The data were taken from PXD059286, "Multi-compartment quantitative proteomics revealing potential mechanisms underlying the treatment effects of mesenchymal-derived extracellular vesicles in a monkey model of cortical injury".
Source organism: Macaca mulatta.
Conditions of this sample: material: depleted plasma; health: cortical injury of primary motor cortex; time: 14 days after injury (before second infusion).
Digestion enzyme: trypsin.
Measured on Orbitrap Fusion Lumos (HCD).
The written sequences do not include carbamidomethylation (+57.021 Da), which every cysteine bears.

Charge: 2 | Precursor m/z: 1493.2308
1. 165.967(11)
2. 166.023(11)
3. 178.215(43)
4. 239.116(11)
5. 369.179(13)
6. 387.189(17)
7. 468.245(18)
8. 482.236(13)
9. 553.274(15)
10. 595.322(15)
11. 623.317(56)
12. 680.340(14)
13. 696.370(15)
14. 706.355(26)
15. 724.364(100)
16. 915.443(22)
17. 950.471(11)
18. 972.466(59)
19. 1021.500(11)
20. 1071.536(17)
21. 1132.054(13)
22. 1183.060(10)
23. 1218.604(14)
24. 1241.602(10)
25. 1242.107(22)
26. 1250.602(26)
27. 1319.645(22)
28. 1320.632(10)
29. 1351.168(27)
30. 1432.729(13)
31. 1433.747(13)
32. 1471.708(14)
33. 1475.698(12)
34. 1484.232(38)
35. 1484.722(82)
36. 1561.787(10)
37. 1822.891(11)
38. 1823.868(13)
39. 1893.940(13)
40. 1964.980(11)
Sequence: AVDTVHTPEAAANFELTFVGPQHAGSYR
Certainty: secure
Other possibilities: n/a
Modifications: none | Elemental formula: C133H197N37O42 | Calculated mass: 2984.4417 Da | Intensity explained: 78% | Cleavages seen: 17 of 27
Fragment matches:
1. 165.967(11) = ?
2. 166.023(11) = ?
3. 178.215(43) = ?
4. 239.116(11) = internal HT
5. 369.179(13) = b4-H2O
6. 387.189(17) = b4
7. 468.245(18) = b5-H2O
8. 482.236(13) = y4
9. 553.274(15) = y5
10. 595.322(15) = a6
11. 623.317(56) = b6
12. 680.340(14) = ?
13. 696.370(15) = a7
14. 706.355(26) = b7-H2O
15. 724.364(100) = b7
16. 915.443(22) = y8
17. 950.471(11) = b9
18. 972.466(59) = y9
19. 1021.500(11) = b10
20. 1071.536(17) = y10
21. 1132.054(13) = ?
22. 1183.060(10) = ?
23. 1218.604(14) = y11
24. 1241.602(10) = y23-H2O++
25. 1242.107(22) = y23-NH3++
26. 1250.602(26) = y23++
27. 1319.645(22) = y12
28. 1320.632(10) = ?
29. 1351.168(27) = ?
30. 1432.729(13) = y13
31. 1433.747(13) = ?
32. 1471.708(14) = ?
33. 1475.698(12) = ?
34. 1484.232(38) = p-H2O++
35. 1484.722(82) = p-NH3++
36. 1561.787(10) = y14
37. 1822.891(11) = y16
38. 1823.868(13) = ?
39. 1893.940(13) = y17
40. 1964.980(11) = y18